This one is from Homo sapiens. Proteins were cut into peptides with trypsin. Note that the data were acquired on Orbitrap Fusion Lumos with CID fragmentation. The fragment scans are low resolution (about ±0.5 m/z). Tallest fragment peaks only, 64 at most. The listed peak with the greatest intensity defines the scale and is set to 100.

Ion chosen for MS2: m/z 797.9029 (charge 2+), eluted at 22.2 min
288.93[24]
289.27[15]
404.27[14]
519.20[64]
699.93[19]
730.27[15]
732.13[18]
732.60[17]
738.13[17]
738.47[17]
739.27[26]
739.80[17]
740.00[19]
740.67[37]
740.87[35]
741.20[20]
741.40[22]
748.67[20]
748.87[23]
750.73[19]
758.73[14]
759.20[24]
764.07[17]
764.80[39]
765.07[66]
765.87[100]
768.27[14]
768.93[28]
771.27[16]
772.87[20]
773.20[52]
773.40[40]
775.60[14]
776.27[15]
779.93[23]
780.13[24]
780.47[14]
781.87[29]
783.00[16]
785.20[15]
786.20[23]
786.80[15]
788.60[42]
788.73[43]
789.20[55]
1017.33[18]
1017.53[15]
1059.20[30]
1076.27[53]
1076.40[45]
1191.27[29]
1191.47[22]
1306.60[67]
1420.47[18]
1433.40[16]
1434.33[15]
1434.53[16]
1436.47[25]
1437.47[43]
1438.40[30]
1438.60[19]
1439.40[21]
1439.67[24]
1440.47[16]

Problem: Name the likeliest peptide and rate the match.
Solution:
- (tmtpro)-VDQAGK(glut)SSDNR | 90%

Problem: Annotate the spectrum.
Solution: y2 at 288.93 | b1 or y3 at 404.27 | b2 at 519.20 | precursor-H2O 2+ at 788.73 | b6 at 1017.33 | y9-NH3 at 1059.20 | y9 at 1076.27 | y10 at 1191.27 | b9 at 1306.60 | b10 at 1420.47

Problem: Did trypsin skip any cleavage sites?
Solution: Zero.